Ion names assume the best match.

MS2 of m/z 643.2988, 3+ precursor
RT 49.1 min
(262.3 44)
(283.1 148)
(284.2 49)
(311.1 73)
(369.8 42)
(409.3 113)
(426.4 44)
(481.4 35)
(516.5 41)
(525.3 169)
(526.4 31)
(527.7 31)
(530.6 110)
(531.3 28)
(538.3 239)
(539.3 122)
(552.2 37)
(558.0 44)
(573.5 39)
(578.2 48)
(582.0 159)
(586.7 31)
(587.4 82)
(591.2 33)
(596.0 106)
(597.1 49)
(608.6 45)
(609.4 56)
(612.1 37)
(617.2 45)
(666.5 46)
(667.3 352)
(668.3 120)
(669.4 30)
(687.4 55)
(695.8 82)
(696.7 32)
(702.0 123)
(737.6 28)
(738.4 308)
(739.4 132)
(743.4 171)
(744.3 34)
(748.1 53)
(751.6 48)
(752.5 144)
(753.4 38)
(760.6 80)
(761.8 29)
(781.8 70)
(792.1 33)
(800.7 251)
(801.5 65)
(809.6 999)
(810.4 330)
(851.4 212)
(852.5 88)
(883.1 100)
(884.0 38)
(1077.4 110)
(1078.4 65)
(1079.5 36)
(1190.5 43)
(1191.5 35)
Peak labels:
  262.3 y2
  409.3 y3
  538.3 y4
  667.3 y5
  738.4 y6
  369.8 y6^2
  851.4 y7
  666.5 y11^2
  702.0 y12^2
  752.5 y13^2
  809.6 y14^2
  883.1 y15^2
  311.1 b2
  1077.4 b9
  1190.5 b10
  596.0 b10^2
  695.8 b12^2
  760.6 b13^2
  743.4 y13-H2O^2
  283.1 a2
  668.3 y5+i
  739.4 y6+i
  852.5 y7+i
  1078.4 b9+i
  1191.5 b10+i
Sequence: YFNTADHEVLAEEFSR (0.99)
Theoretical neutral mass: 1926.8748 Da; Error: -0.1 ppm; Intensity explained: 61%; Backbone bonds with an ion: 11 of 15; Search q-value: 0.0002; From protein: Putative 2-aminoethylphosphonate:pyruvateaminotransferase-likeprotein,putative (TCDM_03985, V5BMH1); Protein positions: 55-70; Species: Trypanosoma cruzi; Precursor neutral mass: 1926.875 Da

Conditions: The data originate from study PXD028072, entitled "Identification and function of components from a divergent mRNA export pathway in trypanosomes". Source organism: Trypanosoma cruzi Dm28c. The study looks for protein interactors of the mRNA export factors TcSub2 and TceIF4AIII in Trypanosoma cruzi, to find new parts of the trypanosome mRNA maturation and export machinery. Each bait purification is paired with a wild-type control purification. Experimental condition: strain: Dm28c; genotype: wild type. Cleaved with trypsin. Instrument | LTQ Orbitrap XL ETD. Low-resolution MS/MS; allow 0.5 m/z on fragment masses.